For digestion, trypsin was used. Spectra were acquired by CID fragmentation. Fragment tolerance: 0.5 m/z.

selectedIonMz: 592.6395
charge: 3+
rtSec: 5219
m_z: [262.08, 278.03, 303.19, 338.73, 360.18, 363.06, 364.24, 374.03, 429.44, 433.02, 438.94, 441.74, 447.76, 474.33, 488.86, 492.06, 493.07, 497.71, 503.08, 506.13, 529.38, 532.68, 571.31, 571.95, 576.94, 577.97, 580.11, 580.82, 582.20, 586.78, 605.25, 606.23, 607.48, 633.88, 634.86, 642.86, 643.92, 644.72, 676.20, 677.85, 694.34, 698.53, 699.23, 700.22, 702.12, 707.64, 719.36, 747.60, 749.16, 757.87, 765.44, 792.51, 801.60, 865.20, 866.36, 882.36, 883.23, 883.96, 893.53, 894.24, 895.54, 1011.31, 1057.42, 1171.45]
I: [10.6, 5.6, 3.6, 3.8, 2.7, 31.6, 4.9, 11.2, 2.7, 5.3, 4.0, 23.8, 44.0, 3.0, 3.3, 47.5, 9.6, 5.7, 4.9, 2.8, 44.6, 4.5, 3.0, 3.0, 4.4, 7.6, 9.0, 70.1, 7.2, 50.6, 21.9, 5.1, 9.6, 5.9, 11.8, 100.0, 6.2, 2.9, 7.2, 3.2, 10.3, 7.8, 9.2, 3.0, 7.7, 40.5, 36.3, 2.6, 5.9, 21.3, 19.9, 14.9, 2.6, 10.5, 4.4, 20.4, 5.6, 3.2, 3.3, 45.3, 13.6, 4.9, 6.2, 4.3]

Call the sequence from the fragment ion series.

The precursor at m/z 592.6395, charge 3+, has a neutral mass of 1774.897 Da.

Stepping through the y ions from the C-terminus, beginning from water plus a proton (19.018):
y2 262.08: +243.06 = maybe D + Q, or E + N, or G + W, or R + S; order not shown
y3 363.06: +100.98 = T
y4 492.06: +129.00 = E
y5 605.25: +113.19 = L/I
y6 719.36: +114.11 = N
y7 882.36: +163.00 = Y
y8 1011.31: +128.95 = E
The gap from the last y ion to the whole peptide (MH+) is 764.59, which corresponds to a gap, not read here

Take a proton (1.007) as the start and read the b series from the N-terminus:
b(n) 607.48: +606.47 = a gap, not read here
b(n) 694.34: +86.86 = S
b(n) 765.44: +71.10 = A
b(n) 894.24: +128.80 = E
b(n) 1057.42: +163.18 = Y
b(n) 1171.45: +114.03 = N

These singly charged ions give only part of the sequence: <gap 606.47>SAEYNLET<gap 243.06>. Read L as L or I.

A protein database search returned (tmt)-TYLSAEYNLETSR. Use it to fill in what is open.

606.47: (tmt)-TYL, 606.358 by calculation
243.06: SR, 243.133 by calculation
Calculated mass 1774.894 Da; observed 1774.897 Da.

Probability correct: 99%
Ion assignments: y2 at 262.08, y6(2+) at 360.18, y3 at 363.06, y3+i at 364.24, y7(2+) at 441.74, b6(2+) at 447.76, y4 at 492.06, y4+i at 493.07, y8(2+) at 506.13, b7(2+) at 529.38, y5 at 605.25, y5+i at 606.23, b3 at 607.48, b9(2+) at 642.86, b4 at 694.34, b10(2+) at 707.64, y6 at 719.36, b11(2+) at 757.87, b5 at 765.44, b12-18(2+) at 792.51, y7 at 882.36, y7+i at 883.23, b6 at 894.24, y8 at 1011.31, b7 at 1057.42, b8 at 1171.45